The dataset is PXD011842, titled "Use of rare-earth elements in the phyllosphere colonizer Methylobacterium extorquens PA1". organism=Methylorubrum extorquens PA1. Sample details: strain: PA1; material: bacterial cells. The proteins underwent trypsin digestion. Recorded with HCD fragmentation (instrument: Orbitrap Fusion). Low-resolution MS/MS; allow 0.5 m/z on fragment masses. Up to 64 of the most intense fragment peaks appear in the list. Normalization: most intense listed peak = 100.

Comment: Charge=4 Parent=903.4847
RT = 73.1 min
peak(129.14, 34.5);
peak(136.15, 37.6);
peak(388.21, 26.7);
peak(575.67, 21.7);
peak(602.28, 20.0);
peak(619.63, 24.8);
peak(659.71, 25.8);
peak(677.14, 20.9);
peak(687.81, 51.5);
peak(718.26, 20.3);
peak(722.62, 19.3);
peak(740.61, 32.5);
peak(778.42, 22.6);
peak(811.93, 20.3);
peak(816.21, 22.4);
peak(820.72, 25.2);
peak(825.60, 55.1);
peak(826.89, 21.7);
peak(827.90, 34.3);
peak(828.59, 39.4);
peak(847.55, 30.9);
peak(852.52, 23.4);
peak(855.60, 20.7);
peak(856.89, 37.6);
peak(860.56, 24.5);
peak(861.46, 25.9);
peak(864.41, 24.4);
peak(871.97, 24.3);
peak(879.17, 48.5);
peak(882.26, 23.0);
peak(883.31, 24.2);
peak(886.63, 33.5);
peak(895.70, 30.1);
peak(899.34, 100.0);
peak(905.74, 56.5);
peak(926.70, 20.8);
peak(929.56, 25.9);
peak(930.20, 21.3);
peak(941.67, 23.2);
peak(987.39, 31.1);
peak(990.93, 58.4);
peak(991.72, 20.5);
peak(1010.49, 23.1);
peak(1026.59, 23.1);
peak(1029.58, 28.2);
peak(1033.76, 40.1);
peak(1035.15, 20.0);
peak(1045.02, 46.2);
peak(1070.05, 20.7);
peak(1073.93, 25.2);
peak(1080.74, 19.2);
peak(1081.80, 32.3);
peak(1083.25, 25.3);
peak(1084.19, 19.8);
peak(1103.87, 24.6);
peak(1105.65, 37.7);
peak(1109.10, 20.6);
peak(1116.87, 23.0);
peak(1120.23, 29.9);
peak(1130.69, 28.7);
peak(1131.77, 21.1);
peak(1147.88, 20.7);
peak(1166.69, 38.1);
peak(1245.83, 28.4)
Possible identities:
  VAQSQKPLEVSIDKDGNPFIAKDGFTPETILPR, probability 90%
Modifications: none
Molecular formula: C162H260N42O51
Calculated mass: 3609.9043 Da
Mass error: +1.5 ppm
Intensity explained: 33%
Backbone bonds with an ion: 13 of 32
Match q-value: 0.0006
Precursor neutral mass: 3609.910 Da
Order taken from the database: V1-A2, Q3-K6, P7-L8, E9-V10, S11-K14, G16-N17, P18-A21, P27-R33
Annotation: y7 at 825.60, y8 at 926.70, y9 at 1073.93, y10 at 1130.69, y11 at 1245.83, y12^2 at 687.81, y18^2 at 987.39, y19^2 at 1045.02, y27^3 at 990.93, y31^3 at 1147.88, b8 at 852.52, b10 at 1080.74, b17^2 at 905.74, b23^3 at 827.90, precursor-18^4 at 899.34, y10+i at 1131.77